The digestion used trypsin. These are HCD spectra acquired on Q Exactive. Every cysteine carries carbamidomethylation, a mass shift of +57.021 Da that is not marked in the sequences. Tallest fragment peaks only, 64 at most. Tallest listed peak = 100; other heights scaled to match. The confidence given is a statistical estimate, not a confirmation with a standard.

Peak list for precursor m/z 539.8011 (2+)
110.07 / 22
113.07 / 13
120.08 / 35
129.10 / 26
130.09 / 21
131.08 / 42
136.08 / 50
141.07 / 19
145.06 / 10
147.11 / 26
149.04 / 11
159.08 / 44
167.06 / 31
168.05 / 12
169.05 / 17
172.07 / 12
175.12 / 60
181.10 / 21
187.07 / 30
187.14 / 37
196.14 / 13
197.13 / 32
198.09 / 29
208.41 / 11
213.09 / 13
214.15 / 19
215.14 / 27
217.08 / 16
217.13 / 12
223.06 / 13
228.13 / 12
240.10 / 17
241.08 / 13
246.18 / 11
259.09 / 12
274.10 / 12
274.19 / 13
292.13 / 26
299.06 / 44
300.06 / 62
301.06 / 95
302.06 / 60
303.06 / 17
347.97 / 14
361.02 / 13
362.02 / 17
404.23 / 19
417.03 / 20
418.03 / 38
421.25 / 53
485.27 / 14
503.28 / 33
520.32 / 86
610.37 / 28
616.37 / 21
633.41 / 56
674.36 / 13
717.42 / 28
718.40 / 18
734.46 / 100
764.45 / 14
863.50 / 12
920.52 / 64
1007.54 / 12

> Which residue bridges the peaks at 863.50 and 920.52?
The step is 57.02; glycine (G) has residue mass 57.02 and matches it.

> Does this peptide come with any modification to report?
None to report.

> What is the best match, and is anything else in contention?
ASGETLVFVR [secure, 99%]

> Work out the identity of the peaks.
734.46 -> y6, 520.32 -> y4, 920.52 -> y8, 175.12 -> y1, 633.41 -> y5, 421.25 -> y3, 159.08 -> b2, 131.08 -> a2, 120.08 -> imm. F, 198.09 -> b3-H2O, 404.23 -> y3-NH3, 141.07 -> b2-H2O, 274.19 -> y2, 274.10 -> SGE internal, 863.50 -> y7

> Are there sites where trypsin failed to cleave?
Missed sites: 0.

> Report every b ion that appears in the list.
b2.

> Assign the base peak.
The annotation at m/z 734.46 is y6, which stands for the last 6 residues (TLVFVR), charge 1+.